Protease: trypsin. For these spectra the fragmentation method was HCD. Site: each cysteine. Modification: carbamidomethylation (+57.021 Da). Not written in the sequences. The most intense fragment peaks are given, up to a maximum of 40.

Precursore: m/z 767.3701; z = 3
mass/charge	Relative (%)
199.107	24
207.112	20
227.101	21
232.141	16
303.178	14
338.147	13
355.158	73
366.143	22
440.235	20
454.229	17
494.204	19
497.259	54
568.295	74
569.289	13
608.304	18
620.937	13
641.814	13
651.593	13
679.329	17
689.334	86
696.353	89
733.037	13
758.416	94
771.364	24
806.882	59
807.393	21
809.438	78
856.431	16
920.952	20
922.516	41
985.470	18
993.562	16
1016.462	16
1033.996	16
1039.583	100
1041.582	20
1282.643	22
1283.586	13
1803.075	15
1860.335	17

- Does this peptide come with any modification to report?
  No reportable modification.

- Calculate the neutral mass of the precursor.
  2299.088 Da, found by subtracting 1.00728 from the m/z and multiplying the difference by 3.

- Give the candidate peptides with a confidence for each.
  FSPEQVACVCEALLQAGHAGR
Reliability: 0.99
Also possible: none found

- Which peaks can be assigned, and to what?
  696.353 = y7; 689.334 = y19 3+; 809.438 = y8; 568.295 = y6; 355.158 = internal PEQ; 806.882 = y15 2+; 497.259 = y5; 922.516 = y9; 771.364 = y14 2+; 199.107 = internal PE-CO; 1282.643 = y12; 227.101 = internal PE; 440.235 = y4; 207.112 = a2; 679.329 = y7-NH3; 454.229 = internal PEQV; 856.431 = y16 2+; 993.562 = y10; 232.141 = y2; 303.178 = y3; 641.814 = y12 2+